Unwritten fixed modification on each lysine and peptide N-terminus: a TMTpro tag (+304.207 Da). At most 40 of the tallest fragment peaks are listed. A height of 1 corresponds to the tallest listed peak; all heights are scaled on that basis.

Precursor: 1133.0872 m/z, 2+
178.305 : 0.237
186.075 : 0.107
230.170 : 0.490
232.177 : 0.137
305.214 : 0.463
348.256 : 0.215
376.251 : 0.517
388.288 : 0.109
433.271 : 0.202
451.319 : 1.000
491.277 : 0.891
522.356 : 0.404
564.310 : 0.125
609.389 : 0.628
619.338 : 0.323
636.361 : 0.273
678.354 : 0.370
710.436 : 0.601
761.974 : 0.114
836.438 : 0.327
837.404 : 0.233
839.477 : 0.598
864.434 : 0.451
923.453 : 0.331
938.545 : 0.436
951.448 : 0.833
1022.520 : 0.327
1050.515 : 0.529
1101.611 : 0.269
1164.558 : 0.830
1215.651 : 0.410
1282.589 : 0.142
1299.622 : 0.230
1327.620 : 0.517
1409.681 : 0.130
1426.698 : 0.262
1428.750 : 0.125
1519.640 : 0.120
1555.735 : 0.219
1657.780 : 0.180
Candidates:
1. ADQW[+31.9898]NVNYVETSAK, 0.90
Monoisotopic mass: 2264.1570 Da | Mass error: +1.2 ppm | Share of listed intensity explained: 76% | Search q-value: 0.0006 | Source protein: Ras-related protein Ral-A (Rala, P63321) | Taxon: Mus musculus | Measured neutral mass: 2264.160 Da
Explained peaks:
ion	m/z
whole tag	305.214
a1	348.256
b1	376.251
y1	451.319
b2	491.277
y2	522.356
y3	609.389
b3	619.338
y4	710.436
b4	837.404
y5	839.477
a5	923.453
y6	938.545
b5	951.448
a6	1022.520
b6	1050.515
y7	1101.611
b7	1164.558
y8	1215.651
a8	1299.622
b8	1327.620
b9	1426.698
y10	1428.750
b10	1555.735

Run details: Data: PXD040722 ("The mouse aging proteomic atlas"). This sample is of Mus musculus origin. Recorded for this sample: strain: C57BL/6J; genotype: wild type; mixed in run: ages 6, 15, 24 and 30 months. The proteins had been digested by trypsin. Note that the instrument was Orbitrap Fusion Lumos.